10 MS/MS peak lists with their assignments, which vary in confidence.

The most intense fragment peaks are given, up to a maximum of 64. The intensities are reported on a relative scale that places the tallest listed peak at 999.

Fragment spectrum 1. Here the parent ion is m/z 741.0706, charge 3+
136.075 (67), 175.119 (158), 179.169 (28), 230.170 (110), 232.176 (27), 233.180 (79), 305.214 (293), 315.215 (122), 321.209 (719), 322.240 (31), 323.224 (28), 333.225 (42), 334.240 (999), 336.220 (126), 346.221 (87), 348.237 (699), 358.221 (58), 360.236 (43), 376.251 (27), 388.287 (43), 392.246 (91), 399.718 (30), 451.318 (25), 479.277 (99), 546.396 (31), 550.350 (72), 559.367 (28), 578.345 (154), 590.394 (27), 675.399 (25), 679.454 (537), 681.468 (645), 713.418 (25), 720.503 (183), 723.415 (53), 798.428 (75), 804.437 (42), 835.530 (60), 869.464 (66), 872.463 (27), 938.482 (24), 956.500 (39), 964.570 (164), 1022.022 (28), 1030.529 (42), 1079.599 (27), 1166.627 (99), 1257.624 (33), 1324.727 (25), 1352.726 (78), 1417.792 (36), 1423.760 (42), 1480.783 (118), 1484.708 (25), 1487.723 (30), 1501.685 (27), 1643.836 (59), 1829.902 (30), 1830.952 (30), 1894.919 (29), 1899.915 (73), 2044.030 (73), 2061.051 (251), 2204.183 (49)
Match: (+304.21)-SSVYGASVSDEDLK(+304.21)R
Chance of being right: 0.99
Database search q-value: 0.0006
Termini: one end was not made by the enzyme
Order taken from the database: L13-K14
Peak assignments:
  175.119 y1
  720.503 y3
  835.530 y4
  964.570 y5
  1079.599 y6
  1166.627 y7
  1352.726 y9
  1423.760 y10
  1480.783 y11
  1643.836 y12
  392.246 b1
  479.277 b2
  578.345 b3
  798.428 b5
  869.464 b6
  956.500 b7
  1257.624 b10
  1501.685 b12
  590.394 y2-NH3
  938.482 b7-H2O
  550.350 a3
  136.075 immonium Y
  305.214 tag ion

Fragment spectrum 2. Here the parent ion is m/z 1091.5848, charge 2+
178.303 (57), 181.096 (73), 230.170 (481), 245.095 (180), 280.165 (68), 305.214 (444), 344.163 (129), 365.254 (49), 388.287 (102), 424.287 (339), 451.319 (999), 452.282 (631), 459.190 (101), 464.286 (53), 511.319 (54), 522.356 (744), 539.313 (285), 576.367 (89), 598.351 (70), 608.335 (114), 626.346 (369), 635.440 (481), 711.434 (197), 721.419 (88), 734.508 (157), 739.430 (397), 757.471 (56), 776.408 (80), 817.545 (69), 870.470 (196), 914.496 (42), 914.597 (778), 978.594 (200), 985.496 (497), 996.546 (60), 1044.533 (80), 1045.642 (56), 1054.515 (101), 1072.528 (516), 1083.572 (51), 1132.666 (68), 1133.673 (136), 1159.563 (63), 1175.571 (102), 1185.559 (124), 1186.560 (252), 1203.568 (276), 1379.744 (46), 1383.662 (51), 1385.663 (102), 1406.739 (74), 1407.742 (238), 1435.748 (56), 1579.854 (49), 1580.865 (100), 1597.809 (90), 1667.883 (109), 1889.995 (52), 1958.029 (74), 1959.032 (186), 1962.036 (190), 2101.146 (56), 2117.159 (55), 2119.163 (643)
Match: (+304.21)-FSSLMDSMPM(+15.99)VLAK(+304.21) at M+1
Chance of being right: 0.80
Close rivals: (+304.21)-FSSLMDSMP(+15.99)MVLAK(+304.21) at M+1 - 0.20
The site of the modification is ambiguous.
Peak assignments for the first candidate:
  451.319 y1
  522.356 y2
  635.440 y3
  734.508 y4
  978.594 y6
  452.282 b1
  539.313 b2
  626.346 b3
  739.430 b4
  870.470 b5
  985.496 b6
  1072.528 b7
  1203.568 b8
  817.545 y5-CH4SO
  914.597 y6-CH4SO
  1045.642 y7-CH4SO
  1132.666 y8-CH4SO
  608.335 b3-H2O
  721.419 b4-H2O
  1054.515 b7-H2O
  1185.559 b8-H2O
  1383.662 b10-CH4SO
  424.287 a1
  511.319 a2
  598.351 a3
  711.434 a4
  1044.533 a7
  1175.571 a8
  245.095 int(PM(+15.99))
  344.163 int(PM(+15.99)V)
  305.214 tag ion
  1133.673 y8-CH4SO isotope
  1186.560 b8-H2O isotope

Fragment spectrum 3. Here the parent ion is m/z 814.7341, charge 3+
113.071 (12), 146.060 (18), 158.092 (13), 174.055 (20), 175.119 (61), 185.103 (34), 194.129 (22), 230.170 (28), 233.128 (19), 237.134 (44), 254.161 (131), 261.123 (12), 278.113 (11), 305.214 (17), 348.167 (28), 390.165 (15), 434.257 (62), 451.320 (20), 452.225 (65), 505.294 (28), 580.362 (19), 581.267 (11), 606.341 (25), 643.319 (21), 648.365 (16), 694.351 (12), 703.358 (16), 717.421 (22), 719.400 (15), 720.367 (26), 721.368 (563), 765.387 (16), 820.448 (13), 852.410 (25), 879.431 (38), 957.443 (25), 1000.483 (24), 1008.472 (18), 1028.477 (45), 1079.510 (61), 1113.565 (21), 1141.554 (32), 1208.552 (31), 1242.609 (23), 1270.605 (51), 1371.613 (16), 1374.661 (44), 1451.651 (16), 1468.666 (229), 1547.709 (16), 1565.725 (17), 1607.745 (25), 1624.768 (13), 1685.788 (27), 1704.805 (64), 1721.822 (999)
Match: (+304.21)-EATDPRPYEAENAIESW(+3.99)R
Chance of being right: 0.90
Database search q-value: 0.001
Order taken from the database: S16-W17
Peak assignments:
  175.119 y1
  452.225 y3
  581.267 y4
  694.351 y5
  765.387 y6
  879.431 y7
  1008.472 y8
  1079.510 y9
  1208.552 y10
  1371.613 y11
  1468.666 y12
  1624.768 y13
  1721.822 y14
  434.257 b1
  505.294 b2
  606.341 b3
  721.368 b4
  158.092 y1-NH3
  348.167 y2-NH3
  1451.651 y12-NH3
  1607.745 y13-NH3
  1704.805 y14-NH3
  852.410 y14-H2O^2+
  703.358 b4-H2O
  233.128 int(PY-CO)
  254.161 int(PR)
  261.123 int(PY)
  278.113 int(SW(+3.99))
  390.165 int(PYE)
  643.319 int(PRPYE)
  305.214 tag ion

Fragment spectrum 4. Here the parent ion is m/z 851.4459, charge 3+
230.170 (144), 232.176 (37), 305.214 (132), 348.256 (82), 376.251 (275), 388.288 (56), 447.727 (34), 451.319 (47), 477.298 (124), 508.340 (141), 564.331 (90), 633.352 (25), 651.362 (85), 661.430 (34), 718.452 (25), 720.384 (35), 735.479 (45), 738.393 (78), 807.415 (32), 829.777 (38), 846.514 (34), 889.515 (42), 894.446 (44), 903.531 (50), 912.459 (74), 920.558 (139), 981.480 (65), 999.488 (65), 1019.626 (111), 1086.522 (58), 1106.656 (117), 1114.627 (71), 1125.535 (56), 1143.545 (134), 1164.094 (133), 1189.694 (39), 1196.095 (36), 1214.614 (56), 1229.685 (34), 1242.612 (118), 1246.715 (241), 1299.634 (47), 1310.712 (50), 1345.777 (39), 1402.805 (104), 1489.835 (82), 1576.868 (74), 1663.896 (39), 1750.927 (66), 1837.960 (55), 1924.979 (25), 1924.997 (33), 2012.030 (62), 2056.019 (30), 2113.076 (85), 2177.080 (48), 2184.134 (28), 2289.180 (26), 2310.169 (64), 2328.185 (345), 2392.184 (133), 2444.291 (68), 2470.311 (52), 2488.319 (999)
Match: (+304.21)-ATSSSSSSSGVGM(+15.99)SVGQGR(+14.02)GK(+304.21)
Chance of being right: 0.90
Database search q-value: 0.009
Order taken from the database: G16-Q17, G18-R19
Peak assignments:
  451.319 y1
  508.340 y2
  735.479 y4
  920.558 y6
  1019.626 y7
  1106.656 y8
  1310.712 y10
  2177.080 y20
  376.251 b1
  477.298 b2
  564.331 b3
  651.362 b4
  738.393 b5
  912.459 b7
  999.488 b8
  1086.522 b9
  1143.545 b10
  1242.612 b11
  1299.634 b12
  661.430 y3-NH3
  718.452 y4-NH3
  846.514 y5-NH3
  903.531 y6-NH3
  1189.694 y9-CH4SO
  1246.715 y10-CH4SO
  1345.777 y11-CH4SO
  1402.805 y12-CH4SO
  1489.835 y13-CH4SO
  1576.868 y14-CH4SO
  1663.896 y15-CH4SO
  1750.927 y16-CH4SO
  1837.960 y17-CH4SO
  1924.997 y18-CH4SO
  2012.030 y19-CH4SO
  2113.076 y20-CH4SO
  633.352 b4-H2O
  720.384 b5-H2O
  807.415 b6-H2O
  894.446 b7-H2O
  981.480 b8-H2O
  1125.535 b10-H2O
  348.256 a1
  1214.614 a11
  305.214 tag ion

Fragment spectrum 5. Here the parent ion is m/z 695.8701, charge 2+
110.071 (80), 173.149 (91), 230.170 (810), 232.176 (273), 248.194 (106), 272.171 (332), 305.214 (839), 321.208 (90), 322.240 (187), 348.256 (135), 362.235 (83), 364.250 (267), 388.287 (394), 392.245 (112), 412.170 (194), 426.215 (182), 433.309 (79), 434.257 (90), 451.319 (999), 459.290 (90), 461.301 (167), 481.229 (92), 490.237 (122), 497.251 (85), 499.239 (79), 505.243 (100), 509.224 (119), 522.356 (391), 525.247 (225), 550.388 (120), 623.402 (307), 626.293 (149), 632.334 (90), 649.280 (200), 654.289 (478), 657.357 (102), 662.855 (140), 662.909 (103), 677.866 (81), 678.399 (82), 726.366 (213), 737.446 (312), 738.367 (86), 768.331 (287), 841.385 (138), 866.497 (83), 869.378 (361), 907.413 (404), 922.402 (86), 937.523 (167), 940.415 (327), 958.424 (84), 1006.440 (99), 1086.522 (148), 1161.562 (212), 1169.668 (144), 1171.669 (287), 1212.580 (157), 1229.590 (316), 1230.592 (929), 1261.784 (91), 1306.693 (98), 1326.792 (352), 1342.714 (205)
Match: [+304.2071]-C[+45.9877]AENTAK[+304.2071]
Chance of being right: 0.90
Peak assignments:
  451.319 y1
  522.356 y2
  623.402 y3
  737.446 y4
  937.523 y6
  525.247 b2
  654.289 b3
  768.331 b4
  869.378 b5
  940.415 b6
  433.309 y1-H2O
  922.402 b6-H2O
  426.215 a1
  497.251 a2
  626.293 a3
  841.385 a5
  305.214 tag ion

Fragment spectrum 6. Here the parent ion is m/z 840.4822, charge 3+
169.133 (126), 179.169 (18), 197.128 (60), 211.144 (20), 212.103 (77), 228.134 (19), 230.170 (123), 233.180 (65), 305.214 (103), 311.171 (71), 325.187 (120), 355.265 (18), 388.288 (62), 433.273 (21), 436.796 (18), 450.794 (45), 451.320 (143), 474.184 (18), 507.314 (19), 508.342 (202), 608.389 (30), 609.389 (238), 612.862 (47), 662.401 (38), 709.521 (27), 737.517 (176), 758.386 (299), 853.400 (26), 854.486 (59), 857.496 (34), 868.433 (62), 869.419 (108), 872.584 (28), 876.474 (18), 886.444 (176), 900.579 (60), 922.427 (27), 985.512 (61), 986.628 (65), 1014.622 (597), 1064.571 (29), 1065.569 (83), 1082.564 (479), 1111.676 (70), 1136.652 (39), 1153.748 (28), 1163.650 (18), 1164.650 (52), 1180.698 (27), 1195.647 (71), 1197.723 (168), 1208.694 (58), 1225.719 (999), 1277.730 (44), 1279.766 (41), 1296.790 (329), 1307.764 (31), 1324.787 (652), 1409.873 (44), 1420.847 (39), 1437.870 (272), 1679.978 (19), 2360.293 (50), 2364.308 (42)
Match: [+304.2071]-K[+304.2071]YNPNVLPVQC[+45.9877]TGK[+304.2071]
Chance of being right: 0.90
Peak assignments:
  451.320 y1
  508.342 y2
  609.389 y3
  758.386 y4
  886.444 y5
  985.512 y6
  1082.564 y7
  1195.647 y8
  737.517 b1
  900.579 b2
  450.794 b2^2+
  1014.622 b3
  1111.676 b4
  1225.719 b5
  1324.787 b6
  1437.870 b7
  868.433 y5-H2O
  869.419 y5-NH3
  1208.694 b5-NH3
  1307.764 b6-NH3
  1420.847 b7-NH3
  709.521 a1
  872.584 a2
  986.628 a3
  1197.723 a5
  1296.790 a6
  1409.873 a7
  169.133 int(PV-CO)
  197.128 int(PV)
  211.144 int(LP)
  212.103 int(NP)
  228.134 int(VQ)
  311.171 int(PNV)
  325.187 int(PVQ)
  474.184 int(PVQC[+45.9877])
  305.214 tag ion

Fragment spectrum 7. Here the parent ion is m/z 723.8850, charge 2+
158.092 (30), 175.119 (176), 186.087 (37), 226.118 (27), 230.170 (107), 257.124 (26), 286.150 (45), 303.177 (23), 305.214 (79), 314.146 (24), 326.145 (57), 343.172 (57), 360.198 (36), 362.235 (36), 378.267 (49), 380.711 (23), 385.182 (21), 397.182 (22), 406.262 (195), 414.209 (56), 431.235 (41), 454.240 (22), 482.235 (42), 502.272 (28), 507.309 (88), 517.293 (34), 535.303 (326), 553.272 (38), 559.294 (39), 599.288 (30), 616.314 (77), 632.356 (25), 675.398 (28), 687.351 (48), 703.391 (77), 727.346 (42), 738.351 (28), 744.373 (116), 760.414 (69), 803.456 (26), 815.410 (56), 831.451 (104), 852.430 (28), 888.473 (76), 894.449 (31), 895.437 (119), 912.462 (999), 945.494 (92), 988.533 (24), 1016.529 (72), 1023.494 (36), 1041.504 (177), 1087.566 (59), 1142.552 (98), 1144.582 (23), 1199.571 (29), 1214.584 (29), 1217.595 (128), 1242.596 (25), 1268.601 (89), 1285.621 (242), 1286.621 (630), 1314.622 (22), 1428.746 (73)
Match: (+304.21)-TEPAGAGGAAGQR
Chance of being right: 0.99
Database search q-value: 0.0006
Termini: one end was not made by the enzyme
Order taken from the database: none
Peak assignments:
  175.119 y1
  303.177 y2
  360.198 y3
  431.235 y4
  502.272 y5
  559.294 y6
  616.314 y7
  687.351 y8
  744.373 y9
  815.410 y10
  912.462 y11
  1041.504 y12
  406.262 b1
  535.303 b2
  632.356 b3
  703.391 b4
  760.414 b5
  831.451 b6
  888.473 b7
  945.494 b8
  1016.529 b9
  1087.566 b10
  1144.582 b11
  158.092 y1-NH3
  286.150 y2-NH3
  343.172 y3-NH3
  414.209 y4-NH3
  599.288 y7-NH3
  727.346 y9-NH3
  895.437 y11-NH3
  1023.494 y12-H2O
  517.293 b2-H2O
  378.267 a1
  507.309 a2
  675.398 a4
  803.456 a6
  988.533 a9
  186.087 int(GQ)
  226.118 int(PAG)
  257.124 int(AGQ)
  305.214 tag ion

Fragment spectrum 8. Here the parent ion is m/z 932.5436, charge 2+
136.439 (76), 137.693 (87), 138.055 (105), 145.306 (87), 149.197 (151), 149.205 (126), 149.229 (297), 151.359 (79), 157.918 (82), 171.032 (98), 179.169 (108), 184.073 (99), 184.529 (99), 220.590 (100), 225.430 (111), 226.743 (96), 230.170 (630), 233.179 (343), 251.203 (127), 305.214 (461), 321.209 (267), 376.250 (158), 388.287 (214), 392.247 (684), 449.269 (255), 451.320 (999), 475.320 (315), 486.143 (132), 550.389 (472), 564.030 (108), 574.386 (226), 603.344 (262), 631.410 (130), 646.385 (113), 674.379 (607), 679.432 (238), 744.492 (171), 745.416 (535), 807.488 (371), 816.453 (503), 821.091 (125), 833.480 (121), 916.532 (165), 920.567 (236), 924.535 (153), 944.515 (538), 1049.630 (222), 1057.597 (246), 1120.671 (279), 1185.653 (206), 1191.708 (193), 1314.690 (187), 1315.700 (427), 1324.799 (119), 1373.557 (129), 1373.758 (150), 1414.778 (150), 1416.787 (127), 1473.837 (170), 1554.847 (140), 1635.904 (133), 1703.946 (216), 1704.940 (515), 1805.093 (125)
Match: (+304.21)-SGPGAAAQIQEVK(+304.21)
Chance of being right: 0.99
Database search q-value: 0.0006
Termini: one end was not made by the enzyme
Order taken from the database: P3-G4
Peak assignments:
  451.320 y1
  550.389 y2
  679.432 y3
  807.488 y4
  920.567 y5
  392.247 b1
  449.269 b2
  603.344 b4
  674.379 b5
  745.416 b6
  816.453 b7
  944.515 b8
  1057.597 b9
  1185.653 b10
  1314.690 b11
  646.385 a5
  305.214 tag ion

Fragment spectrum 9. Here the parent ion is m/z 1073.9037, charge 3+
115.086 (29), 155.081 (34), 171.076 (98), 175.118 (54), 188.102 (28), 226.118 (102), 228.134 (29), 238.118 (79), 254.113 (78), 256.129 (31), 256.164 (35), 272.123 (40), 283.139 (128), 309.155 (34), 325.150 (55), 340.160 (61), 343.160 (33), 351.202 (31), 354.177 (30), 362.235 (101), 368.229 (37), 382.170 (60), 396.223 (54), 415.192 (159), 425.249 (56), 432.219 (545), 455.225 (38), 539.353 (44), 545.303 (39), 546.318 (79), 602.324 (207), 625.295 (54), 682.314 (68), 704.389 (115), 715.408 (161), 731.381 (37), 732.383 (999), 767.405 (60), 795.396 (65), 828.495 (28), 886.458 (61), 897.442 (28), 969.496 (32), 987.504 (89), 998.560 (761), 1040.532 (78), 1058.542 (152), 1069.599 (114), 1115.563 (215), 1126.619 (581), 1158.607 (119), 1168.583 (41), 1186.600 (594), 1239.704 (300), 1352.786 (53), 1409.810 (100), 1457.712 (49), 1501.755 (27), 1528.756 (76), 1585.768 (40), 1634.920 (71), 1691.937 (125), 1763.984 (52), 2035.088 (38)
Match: (+304.21)-GPSGEPGTAGAP(+15.99)GTAGPQGLLGAP(+15.99)GILGLP(+15.99)GSR
Chance of being right: 0.70
Peak assignments:
  175.118 y1
  432.219 y4
  545.303 y5
  602.324 y6
  715.408 y7
  828.495 y8
  998.560 y10
  1069.599 y11
  1126.619 y12
  1239.704 y13
  1352.786 y14
  1409.810 y15
  1634.920 y17
  1691.937 y18
  362.235 b1
  546.318 b3
  732.383 b5
  886.458 b7
  987.504 b8
  1058.542 b9
  1115.563 b10
  1186.600 b11
  1457.712 b14
  1528.756 b15
  1585.768 b16
  415.192 y4-NH3
  1158.607 y26-H2O^2+
  969.496 b8-H2O
  1040.532 b9-H2O
  1168.583 b11-H2O
  704.389 a5
  155.081 int(PG)
  171.076 int(P(+15.99)G)
  226.118 int(PQ)
  238.118 int(PGT-H2O)
  254.113 int(P(+15.99)GT-H2O)
  256.129 int(PGT)
  272.123 int(P(+15.99)GT)
  283.139 int(GPQ)
  340.160 int(GPQG)
  343.160 int(AP(+15.99)GT)
  354.177 int(AGPQ)
  396.223 int(PQGL)
  455.225 int(PGTAGA)

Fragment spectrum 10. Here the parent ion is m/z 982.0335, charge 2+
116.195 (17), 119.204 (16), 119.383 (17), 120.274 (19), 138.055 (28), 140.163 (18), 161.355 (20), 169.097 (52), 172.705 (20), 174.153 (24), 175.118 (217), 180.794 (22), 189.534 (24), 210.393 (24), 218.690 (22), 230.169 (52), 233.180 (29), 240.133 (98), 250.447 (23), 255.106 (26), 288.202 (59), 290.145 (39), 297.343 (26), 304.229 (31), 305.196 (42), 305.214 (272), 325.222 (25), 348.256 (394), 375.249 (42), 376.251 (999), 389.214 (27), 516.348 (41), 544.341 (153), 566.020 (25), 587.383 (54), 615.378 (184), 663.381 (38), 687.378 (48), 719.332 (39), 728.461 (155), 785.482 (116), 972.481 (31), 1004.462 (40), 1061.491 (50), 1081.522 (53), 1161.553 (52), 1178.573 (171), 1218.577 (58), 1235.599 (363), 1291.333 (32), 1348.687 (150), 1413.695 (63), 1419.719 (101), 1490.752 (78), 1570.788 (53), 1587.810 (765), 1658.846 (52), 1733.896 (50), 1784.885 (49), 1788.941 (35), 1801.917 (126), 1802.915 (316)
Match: (+304.21)-APAAIGP(+15.99)YSQAVQVDR
Chance of being right: 0.45
Peak assignments:
  175.118 y1
  290.145 y2
  389.214 y3
  687.378 y6
  1178.573 y10
  1235.599 y11
  1348.687 y12
  1419.719 y13
  1490.752 y14
  1587.810 y15
  376.251 b1
  544.341 b3
  615.378 b4
  728.461 b5
  785.482 b6
  1788.941 b15
  1161.553 y10-NH3
  1218.577 y11-NH3
  1570.788 y15-NH3
  348.256 a1
  516.348 a3
  587.383 a4
  169.097 int(PA)
  240.133 int(PAA)
  305.214 tag ion

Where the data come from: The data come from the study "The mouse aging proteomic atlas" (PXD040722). Species: Mus musculus. Tissue pulverised in liquid nitrogen; whole-tissue lysate in Laemmli buffer or low-soluble fraction after SDS/water washes; S-Trap trypsin digestion, TMT16plex labelling, high-pH RP fractionation; nano-LC C18 on Orbitrap Fusion Lumos, positive DDA. The sample was digested using trypsin. The spectra were recorded on Orbitrap Fusion Lumos.